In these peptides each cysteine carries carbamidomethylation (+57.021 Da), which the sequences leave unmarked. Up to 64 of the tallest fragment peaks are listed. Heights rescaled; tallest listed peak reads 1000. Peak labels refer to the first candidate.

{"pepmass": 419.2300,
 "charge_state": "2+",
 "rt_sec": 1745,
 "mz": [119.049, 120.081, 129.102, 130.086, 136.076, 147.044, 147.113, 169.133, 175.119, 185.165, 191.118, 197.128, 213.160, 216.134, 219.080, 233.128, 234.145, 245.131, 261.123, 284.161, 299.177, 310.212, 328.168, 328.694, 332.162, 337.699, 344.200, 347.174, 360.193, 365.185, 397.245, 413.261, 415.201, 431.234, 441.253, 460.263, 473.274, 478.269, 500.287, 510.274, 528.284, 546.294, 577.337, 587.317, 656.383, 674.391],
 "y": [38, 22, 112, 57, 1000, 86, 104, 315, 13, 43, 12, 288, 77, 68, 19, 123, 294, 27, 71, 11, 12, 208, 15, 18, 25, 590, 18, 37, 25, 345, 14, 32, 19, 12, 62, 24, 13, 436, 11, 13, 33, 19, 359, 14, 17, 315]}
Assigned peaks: {"147.113": "y(1) +K", "234.145": "y(2) +S", "365.185": "y(3) +M", "478.269": "y(4) +I", "577.337": "y(5) +V", "674.391": "y(6) +P", "337.699": "y(6)^2", "261.123": "b(2) +YP", "360.193": "b(3) +V", "473.274": "b(4) +I", "129.102": "y(1)-H2O", "130.086": "y(1)-NH3", "216.134": "y(2)-H2O", "347.174": "y(3)-H2O", "460.263": "y(4)-H2O", "656.383": "y(6)-H2O", "328.694": "y(6)-H2O^2", "233.128": "a(2)", "169.133": "internal-PV-CO", "185.165": "internal-VI-CO", "197.128": "internal-PV", "213.160": "internal-VI", "219.080": "internal-MS", "245.131": "internal-IM", "310.212": "internal-PVI", "332.162": "internal-IMS", "344.200": "internal-VIM", "431.234": "internal-VIMS", "441.253": "internal-PVIM", "528.284": "internal-PVIMS", "136.076": "imm Y"}
Matches: {"YPVIMSK": "near certain"}
Monoisotopic mass: 836.4466 Da
Error: -1.4 ppm
Intensity explained: 94%
Bonds covered: 6 of 6
Neutral mass: 836.445 Da
Residues the ladder does not order: none

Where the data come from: Experimental condition: run type: standard. Fragmented by HCD. Source: synthetic peptides.